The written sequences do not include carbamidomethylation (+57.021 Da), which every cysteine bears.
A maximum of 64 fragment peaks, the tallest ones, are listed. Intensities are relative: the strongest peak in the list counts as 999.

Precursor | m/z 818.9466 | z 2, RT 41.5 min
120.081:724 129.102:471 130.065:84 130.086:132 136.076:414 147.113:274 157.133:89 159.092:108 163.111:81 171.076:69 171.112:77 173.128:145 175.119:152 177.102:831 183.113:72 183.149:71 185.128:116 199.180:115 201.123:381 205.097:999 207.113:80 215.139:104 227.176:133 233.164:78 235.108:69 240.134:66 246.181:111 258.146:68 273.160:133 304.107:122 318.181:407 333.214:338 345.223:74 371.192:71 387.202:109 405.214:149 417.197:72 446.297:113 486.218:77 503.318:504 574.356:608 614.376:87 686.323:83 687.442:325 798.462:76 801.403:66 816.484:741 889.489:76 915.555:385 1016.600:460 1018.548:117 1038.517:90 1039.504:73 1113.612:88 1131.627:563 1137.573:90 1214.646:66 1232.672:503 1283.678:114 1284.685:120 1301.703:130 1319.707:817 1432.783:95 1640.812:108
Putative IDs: {"GFLSTDTVEIAGLSVK": "very high, 99%"}
Mods: none | Molecular formula: C73H121N17O25 | Theoretical neutral mass: 1635.8720 Da | Error: +4.1 ppm | Matched intensity: 78% | Cleavages seen: 14 of 15 | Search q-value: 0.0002 | Protein: Peptidase A1 domain-containing protein (pdam_00020834, A0A3M6TH93) | Location: 144-159
Peak assignments: 205.10: b2; 177.10: a2; 1319.71: y13; 816.48: y8; 120.08: immonium F; 574.36: y6; 1131.63: y11; 503.32: y5; 1232.67: y12; 129.10: y1-H2O; 1016.60: y10; 318.18: b3; 915.56: y9; 201.12: internal-LS; 333.21: y3; 687.44: y7; 147.11: y1; 405.21: b4; 173.13: internal-LS-CO; 130.09: y1-NH3; 1301.70: y13-H2O; 185.13: internal-IA; 446.30: y4; 246.18: y2; 387.20: b4-H2O; 1432.78: y14; 157.13: internal-IA-CO; 1113.61: y11-H2O; 171.11: internal-GL; 183.11: internal-LS-H2O; 417.20: internal-LSTD; 371.19: internal-EIAG; 258.15: internal-GLS; 240.13: internal-GLS-H2O

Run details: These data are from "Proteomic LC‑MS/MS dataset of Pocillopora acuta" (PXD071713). Source species: Pocillopora acuta. Experimental condition: material: whole larvae (pool of 10); time: stage 4 settler. Digestion enzyme: trypsin. Peptides were fragmented with HCD and the spectra were recorded on Q Exactive HF.